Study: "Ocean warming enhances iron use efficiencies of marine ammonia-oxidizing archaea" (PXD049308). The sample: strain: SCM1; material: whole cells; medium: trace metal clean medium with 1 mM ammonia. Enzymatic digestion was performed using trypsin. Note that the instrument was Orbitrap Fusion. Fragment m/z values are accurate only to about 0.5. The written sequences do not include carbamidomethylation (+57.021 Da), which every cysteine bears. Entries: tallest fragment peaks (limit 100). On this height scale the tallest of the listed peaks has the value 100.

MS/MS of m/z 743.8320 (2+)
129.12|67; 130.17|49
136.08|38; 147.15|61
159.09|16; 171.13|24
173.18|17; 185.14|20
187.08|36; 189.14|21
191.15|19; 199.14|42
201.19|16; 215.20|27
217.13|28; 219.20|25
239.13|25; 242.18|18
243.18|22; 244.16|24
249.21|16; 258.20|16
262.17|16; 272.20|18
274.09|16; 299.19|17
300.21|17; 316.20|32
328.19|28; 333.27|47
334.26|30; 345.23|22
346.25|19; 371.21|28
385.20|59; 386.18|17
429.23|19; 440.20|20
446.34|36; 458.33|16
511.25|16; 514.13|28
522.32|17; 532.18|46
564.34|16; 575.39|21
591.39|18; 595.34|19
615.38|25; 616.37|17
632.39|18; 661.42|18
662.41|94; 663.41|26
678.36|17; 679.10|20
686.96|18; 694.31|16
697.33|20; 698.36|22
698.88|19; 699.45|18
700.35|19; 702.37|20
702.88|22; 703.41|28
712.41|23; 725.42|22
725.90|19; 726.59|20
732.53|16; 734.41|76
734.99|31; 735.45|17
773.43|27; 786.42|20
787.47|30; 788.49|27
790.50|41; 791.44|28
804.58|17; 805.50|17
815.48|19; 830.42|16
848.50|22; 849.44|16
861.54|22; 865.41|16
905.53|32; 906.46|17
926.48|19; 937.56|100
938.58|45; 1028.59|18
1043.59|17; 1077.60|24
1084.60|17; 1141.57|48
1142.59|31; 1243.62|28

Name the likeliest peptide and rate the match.
ESEGM[+15.9949]FQSELWK (prob. 0.99)

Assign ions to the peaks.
{"y1-H2O": 129.12, "y1": 147.15, "imm W": 159.09, "a2": 189.14, "b2-H2O": 199.14, "b2": 217.13, "y2-NH3": 316.20, "b3-H2O": 328.19, "y2": 333.27, "b4-H2O": 385.20, "b4-H2O+i": 386.18, "y3": 446.34, "a5": 522.32, "b5-H2O": 532.18, "y4": 575.39, "y5": 662.41, "y5+i": 663.41, "b6": 697.33, "precursor-H2O²⁺": 734.41, "y6-NH3": 773.43, "y6": 790.50, "y7": 937.56, "y7+i": 938.58, "y8": 1084.60, "y9": 1141.57, "y9+i": 1142.59}